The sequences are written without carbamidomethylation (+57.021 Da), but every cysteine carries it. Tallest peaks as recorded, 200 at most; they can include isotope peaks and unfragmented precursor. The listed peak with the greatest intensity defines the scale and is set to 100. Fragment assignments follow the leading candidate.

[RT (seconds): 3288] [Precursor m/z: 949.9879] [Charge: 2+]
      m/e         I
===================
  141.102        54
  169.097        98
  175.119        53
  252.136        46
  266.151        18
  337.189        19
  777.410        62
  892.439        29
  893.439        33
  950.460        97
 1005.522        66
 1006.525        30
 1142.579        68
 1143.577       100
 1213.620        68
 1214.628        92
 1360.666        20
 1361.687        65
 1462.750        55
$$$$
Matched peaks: y1 +R (175.119), y7 (777.410), y8 +D (892.439), y9 +L (1005.522), y10 +H (1142.579), y11 +A (1213.620), b2 +PA (169.097), b3 +P (266.151), b4 +A (337.189), a2 (141.102), y8 isotope (893.439), y9 isotope (1006.525), y11 isotope (1214.628)
Plausible peptides:
- PAPATTFAHLDATTELSR (prob. 0.99)
Mods: none | Formula: C83H131N23O28 | Monoisotopic mass: 1897.9534 Da | Precursor mass error: +4.1 ppm | Intensity explained: 64% | Bonds covered: 9 of 17

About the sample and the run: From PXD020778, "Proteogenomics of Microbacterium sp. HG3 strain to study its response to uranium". Sample species: Microbacterium sp. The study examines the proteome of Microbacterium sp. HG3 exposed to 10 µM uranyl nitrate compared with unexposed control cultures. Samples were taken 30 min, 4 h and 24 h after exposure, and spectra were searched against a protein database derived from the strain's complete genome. The sample: strain: HG3. Peptides were generated by digestion with trypsin. MS used: Q Exactive HF.